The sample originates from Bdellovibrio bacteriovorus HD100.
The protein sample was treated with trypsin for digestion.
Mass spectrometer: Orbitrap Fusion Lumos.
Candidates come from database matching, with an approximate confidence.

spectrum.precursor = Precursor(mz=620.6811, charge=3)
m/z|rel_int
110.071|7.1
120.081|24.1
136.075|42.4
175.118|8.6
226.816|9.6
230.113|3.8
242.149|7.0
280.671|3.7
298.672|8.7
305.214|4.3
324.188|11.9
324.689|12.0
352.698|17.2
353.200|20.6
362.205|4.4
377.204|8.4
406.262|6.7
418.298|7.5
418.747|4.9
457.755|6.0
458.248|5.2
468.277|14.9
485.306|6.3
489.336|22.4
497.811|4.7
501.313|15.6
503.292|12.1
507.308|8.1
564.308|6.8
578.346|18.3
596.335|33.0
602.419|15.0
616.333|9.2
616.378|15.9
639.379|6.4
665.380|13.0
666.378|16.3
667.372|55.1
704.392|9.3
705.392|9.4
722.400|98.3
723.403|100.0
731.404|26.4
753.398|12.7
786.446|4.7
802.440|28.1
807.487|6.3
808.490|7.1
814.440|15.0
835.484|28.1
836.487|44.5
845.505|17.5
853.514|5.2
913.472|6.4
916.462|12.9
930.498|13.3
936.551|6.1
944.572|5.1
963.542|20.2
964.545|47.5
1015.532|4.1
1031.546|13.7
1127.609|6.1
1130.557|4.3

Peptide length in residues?
Number of residues: 14.

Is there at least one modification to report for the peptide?
Yes. Modification entry: a TMTpro tag on the N-terminus.

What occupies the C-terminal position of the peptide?
R (arginine).

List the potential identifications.
[TMTpro]-LAIQDVYHDAVGVR (prob. 99%)

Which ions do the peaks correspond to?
{"110.071": "immonium H", "136.075": "immonium Y", "175.118": "y_1", "305.214": "whole tag", "377.204": "y_7^2", "418.298": "b_1", "489.336": "b_2", "501.313": "y_5", "602.419": "b_3", "753.398": "y_7", "845.505": "b_5", "916.462": "y_8", "944.572": "b_6", "1015.532": "y_9", "1130.557": "y_10"}